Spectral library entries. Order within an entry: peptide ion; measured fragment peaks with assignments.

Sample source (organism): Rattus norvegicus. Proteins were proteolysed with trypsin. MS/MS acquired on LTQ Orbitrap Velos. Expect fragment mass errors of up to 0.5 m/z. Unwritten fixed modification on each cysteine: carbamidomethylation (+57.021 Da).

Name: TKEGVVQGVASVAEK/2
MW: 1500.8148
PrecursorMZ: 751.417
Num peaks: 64
359.3 9 b3+
446.3 15 y4+
497.3 11 b5-H2O+
500.2 12
515.3 56 b5+
526.9 10
533.3 16 y5+
588.8 16
593.8 17
596.4 19 b6-H2O+
602.6 44
604.5 26 y6+
606.8 10
612.5 12
614.3 30 b6+
615.4 12 b6+ iso1
681.0 10
690.5 10
701.2 23 y14++
703.7 10 y7+
704.5 9
716.3 23
722.3 9
725.4 15 b7-NH3+
727.4 10
729.7 11
733.6 13
736.2 17
742.6 71 parent-H2O++
743.5 16
745.0 22
760.4 73 y8+
761.4 23 y8+ iso1
763.1 11
784.4 18
799.4 17 b8+
845.2 13
870.6 25 y9-H2O+ or a9+
871.5 26 y9-NH3+
872.4 16 y9-NH3+ iso1
888.6 66 y9+
889.5 22 y9+ iso1
898.7 23 b9+
899.6 12 b9+ iso1
948.7 10
969.7 11 b10+
970.5 9
987.6 100 y10+
988.6 74 y10+ iso1
989.6 20
1023.6 11
1051.6 26
1056.6 11 b11+
1086.5 15
1143.7 38 y12+
1144.7 13 y12+ iso1
1155.6 15 b12+
1255.5 10
1257.6 13
1272.8 39 y13+
1273.7 45
1356.8 13
1373.8 10
1374.6 9
ID confidence: confident